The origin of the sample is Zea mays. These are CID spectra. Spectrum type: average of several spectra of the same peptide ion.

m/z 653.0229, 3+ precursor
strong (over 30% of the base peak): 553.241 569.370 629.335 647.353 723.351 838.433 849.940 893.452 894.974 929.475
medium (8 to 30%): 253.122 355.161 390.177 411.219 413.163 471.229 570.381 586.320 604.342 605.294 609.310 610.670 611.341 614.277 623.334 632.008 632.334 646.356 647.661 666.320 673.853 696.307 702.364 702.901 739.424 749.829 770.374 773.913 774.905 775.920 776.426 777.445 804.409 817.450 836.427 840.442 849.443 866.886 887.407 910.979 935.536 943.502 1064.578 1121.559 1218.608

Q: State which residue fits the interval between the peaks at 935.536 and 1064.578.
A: The peaks are 129.042 apart, matching glutamate (E) with residue mass 129.043.

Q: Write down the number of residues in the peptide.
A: 18 residues.

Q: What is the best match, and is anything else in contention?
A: APLESLKPVEGLGIYHPH (prob. 99%)

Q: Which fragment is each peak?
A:
ion	m/z
y2 +PH	253.122
y3 +H	390.177
y4 +Y	553.241
y5 +I	666.320
y6 +G	723.351
y7 +L	836.427
y8 +G	893.452
y10 +VE	1121.559
y11 +P	1218.608
y12^2 +K	673.853
y14^2 +SL	773.913
y15^2 +E	838.433
y16^2 +L	894.974
y17^2 +P	943.502
y17^3	629.335
b4	411.219
b6 +SL	611.341
b7 +K	739.424
b9 +PV	935.536
b10 +E	1064.578
b13^2 +GLG	646.356
b14^2 +I	702.901
b15-17^2	775.920
precursor-17^3	647.353
int. GIYH	471.229
b15-17^2 13C	776.426